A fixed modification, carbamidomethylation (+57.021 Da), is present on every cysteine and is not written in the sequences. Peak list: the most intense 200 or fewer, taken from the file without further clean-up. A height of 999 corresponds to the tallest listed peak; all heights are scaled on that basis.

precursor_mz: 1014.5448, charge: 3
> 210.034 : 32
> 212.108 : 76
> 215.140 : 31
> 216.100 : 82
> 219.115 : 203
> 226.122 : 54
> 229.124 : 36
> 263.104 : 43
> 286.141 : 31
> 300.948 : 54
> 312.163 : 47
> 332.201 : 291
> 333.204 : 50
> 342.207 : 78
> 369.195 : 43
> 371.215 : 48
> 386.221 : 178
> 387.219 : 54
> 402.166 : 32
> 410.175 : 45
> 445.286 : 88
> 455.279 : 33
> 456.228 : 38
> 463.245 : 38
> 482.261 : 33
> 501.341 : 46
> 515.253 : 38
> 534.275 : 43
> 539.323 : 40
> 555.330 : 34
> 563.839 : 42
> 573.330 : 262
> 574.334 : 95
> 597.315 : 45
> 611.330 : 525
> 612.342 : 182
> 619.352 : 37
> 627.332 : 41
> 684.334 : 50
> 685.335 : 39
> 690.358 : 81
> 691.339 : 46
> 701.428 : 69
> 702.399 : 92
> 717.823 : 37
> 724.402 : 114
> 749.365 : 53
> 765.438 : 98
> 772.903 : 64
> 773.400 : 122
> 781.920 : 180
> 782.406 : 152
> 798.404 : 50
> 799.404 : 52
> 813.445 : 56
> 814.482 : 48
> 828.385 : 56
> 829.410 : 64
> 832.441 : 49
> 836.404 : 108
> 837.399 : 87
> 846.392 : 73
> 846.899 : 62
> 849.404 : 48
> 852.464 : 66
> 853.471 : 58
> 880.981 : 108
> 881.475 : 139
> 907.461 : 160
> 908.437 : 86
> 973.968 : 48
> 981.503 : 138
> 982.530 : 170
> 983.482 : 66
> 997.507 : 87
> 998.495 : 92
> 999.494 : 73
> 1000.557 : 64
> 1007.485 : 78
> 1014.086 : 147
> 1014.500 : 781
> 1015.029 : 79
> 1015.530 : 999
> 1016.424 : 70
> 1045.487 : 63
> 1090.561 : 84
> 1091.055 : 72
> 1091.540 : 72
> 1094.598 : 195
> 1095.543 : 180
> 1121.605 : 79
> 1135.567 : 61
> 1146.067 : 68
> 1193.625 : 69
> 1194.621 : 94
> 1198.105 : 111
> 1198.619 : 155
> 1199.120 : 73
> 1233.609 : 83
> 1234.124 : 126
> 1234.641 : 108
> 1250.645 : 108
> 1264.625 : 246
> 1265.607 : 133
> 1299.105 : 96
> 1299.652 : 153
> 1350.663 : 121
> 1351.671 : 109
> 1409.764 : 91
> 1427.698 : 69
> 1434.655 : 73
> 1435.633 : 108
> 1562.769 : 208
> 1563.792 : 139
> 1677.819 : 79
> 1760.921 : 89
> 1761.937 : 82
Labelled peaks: 573.330 y5, 701.428 y6, 832.441 y15^2, 1760.921 y16, 880.981 y16^2, 1090.561 y19^2, 1198.105 y21^2, 219.115 b2, 332.201 b3, 445.286 b4, 342.207 y6-H2O^2, 1146.067 y20-NH3^2, 1007.485 b9-H2O, 1135.567 b10-H2O, 1264.625 b11-NH3, 749.365 b13-H2O^2, 333.204 b3 iso1, 574.334 y5 iso1, 1091.055 y19^2 iso1, 1761.937 y16 iso1
ID: AFLLMASQYQQPHENDVAALLKPISEK (confidence 90%)
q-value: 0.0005; Taxon: Homo sapiens; Precursor neutral mass: 3040.613 Da; Residues the ladder does not order: A1-F2, M5-A6, S7-Q8, Y9-Q11, H13-L21, P23-K27
Likely also present: VADPVDSSNLDTCGSISQVIEQLPQPNR [z=3] - 286.141 b3, 482.261 b5, 611.330 y5, 1094.598 y9

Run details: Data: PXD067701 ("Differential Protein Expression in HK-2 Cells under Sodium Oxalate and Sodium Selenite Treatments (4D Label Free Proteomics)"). The analysed material came from Homo sapiens. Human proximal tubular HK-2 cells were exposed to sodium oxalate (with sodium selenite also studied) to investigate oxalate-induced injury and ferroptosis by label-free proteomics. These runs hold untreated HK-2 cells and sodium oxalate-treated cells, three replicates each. enzyme=trypsin. Fragmentation was carried out by HCD, with Q Exactive as the instrument.